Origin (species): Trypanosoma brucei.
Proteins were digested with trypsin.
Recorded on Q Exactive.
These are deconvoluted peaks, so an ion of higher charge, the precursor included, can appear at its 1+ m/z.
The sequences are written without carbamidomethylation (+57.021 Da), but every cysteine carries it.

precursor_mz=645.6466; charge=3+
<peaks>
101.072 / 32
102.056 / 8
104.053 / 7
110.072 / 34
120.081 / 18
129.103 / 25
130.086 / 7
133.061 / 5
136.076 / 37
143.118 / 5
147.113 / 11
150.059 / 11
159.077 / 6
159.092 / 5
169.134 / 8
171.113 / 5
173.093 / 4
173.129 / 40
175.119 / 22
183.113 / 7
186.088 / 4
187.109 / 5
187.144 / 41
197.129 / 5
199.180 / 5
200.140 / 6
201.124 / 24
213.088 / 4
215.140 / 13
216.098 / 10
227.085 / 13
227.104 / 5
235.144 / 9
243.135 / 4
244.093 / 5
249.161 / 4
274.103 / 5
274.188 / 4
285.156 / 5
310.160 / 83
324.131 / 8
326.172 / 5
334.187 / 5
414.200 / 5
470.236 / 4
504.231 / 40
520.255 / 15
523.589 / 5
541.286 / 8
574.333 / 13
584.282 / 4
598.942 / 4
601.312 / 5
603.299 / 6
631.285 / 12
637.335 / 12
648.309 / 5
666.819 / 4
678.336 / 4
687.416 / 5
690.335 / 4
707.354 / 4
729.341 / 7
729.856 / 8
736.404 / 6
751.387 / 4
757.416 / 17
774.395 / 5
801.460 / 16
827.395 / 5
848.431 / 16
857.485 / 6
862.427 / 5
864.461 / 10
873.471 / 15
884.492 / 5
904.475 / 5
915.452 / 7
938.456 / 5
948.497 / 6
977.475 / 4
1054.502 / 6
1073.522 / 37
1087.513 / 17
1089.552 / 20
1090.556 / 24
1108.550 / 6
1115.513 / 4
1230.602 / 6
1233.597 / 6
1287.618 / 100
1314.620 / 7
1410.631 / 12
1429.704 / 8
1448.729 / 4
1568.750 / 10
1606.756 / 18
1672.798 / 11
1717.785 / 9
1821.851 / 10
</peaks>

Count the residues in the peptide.
The peptide has 15 residues.

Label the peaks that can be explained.
101.072 -> imm(Q) | 104.053 -> imm(M) | 110.072 -> imm(H) | 136.076 -> imm(Y) | 150.059 -> y1 | 173.129 -> a2 | 183.113 -> b2-18 | 201.124 -> b2 | 324.131 -> int HAD | 334.187 -> int PVH | 414.200 -> y5^2 | 504.231 -> y2 | 520.255 -> int PVHAD | 541.286 -> int SVK[+226.0776] | 584.282 -> int PYHSV | 603.299 -> y3 | 666.819 -> b12^2 | 690.335 -> y4 | 707.354 -> b13-18^2 | 827.395 -> y5 | 848.431 -> b8 | 938.456 -> int PYHSVK[+226.0776] | 1087.513 -> y7 | 1108.550 -> b10 | 1314.620 -> b12-18 | 1410.631 -> y10 | 1606.756 -> y12 | 1717.785 -> y13-17 | 1821.851 -> y14

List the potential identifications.
LSQPVHADPYHSVK[+226.0776]M - very likely, 90%

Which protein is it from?
Invariant surface glycoprotein (Tb05.25N21.20, Q57XH5), residues 393 to 407.

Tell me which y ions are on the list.
y1, y2, y3, y4, y5, y7, y10, y12 and y14.